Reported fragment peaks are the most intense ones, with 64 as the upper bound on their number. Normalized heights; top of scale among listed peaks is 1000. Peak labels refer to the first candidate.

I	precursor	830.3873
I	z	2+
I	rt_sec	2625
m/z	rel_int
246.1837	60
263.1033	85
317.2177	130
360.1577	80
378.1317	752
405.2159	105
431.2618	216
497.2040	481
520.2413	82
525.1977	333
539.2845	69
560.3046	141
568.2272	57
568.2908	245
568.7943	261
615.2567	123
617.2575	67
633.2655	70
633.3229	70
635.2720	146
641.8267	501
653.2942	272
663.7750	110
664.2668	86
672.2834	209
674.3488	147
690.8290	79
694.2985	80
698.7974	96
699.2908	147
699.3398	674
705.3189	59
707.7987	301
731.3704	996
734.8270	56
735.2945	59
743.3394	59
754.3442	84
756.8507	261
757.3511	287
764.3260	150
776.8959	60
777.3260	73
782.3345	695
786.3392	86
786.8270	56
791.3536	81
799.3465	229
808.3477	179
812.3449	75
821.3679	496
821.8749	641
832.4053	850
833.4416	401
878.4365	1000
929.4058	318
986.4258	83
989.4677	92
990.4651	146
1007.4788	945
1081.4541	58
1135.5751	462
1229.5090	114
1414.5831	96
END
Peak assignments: y2 246.18 | b2 263.10 | y3 317.22 | b3 378.13 | internal FKQ[+0.9840] 405.22 | y4 431.26 | a4 497.20 | internal DFKQ[+0.9840] 520.24 | b4 525.20 | y5 560.30 | y10++ 568.29 | y10++ 13C 568.79 | b10++ 615.26 | y11++ 641.83 | b5 653.29 | b11-NH3++ 663.78 | b11++ 672.28 | y6 674.35 | y12-NH3++ 690.83 | b12-H2O++ 698.80 | b12-NH3++ 699.29 | y12++ 699.34 | b12++ 707.80 | y7 731.37 | a6 754.34 | y13++ 756.85 | y13++ 13C 757.35 | b6-H2O 764.33 | b6 782.33 | prec-NH3++ 821.87 | y8 878.44 | b7 929.41 | b8 986.43 | y9-H2O 989.47 | y9 1007.48 | y10 1135.58 | b10 1229.51 | b12 1414.58
Call: FDDFKQ[+0.9840]FGNENAVK
Match confidence: almost certain
Modifications: deamidation on Q6; Molecular formula: C75H106N18O25; Calculated monoisotopic mass: 1658.7577 Da; Matched intensity: 76%; Precursor neutral mass: 1658.760 Da

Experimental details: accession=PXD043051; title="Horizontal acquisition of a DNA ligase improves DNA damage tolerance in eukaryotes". Source organism: Adineta vaga. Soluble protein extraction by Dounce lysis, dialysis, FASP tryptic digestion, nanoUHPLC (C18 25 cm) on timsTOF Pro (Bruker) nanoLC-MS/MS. Sample details: material: whole animal soluble protein extract. Enzyme used for proteolysis: trypsin. Measured on timsTOF Pro.